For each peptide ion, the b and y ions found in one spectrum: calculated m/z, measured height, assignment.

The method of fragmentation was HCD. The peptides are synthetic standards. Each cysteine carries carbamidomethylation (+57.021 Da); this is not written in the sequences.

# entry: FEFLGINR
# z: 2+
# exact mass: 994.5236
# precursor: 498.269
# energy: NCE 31
Product m/z	I(rel)	assignment
175.119	0.07	y1
277.118	0.73	b2
286.679	0.01	y5(2+)
289.162	0.06	y2
402.246	0.05	y3
424.187	0.13	b3
459.267	0.78	y4
572.352	0.44	y5
719.420	1.00	y6
848.462	0.17	y7
$$$$

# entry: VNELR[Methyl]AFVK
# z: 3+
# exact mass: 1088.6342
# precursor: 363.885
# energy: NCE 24
Product m/z	I(rel)	assignment
147.113	0.12	y1
214.119	0.03	b2
246.181	0.03	y2
317.705	0.02	y5(2+)
374.247	0.09	y6(2+)
438.769	0.22	y7(2+)
464.287	0.01	y4
495.790	1.00	y8(2+)
747.488	0.02	y6
844.468	0.09	b7
$$$$

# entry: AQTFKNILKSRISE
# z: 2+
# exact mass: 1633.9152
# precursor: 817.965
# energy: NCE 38
Product m/z	I(rel)	assignment
200.103	0.96	b2
301.151	0.42	b3
504.278	0.08	y4
591.310	0.29	y5
719.405	0.41	y6
832.489	0.77	y7
945.573	0.45	y8
1059.616	1.00	y9
1187.711	0.44	y10
1334.779	0.22	y11
1435.827	0.20	y12
$$$$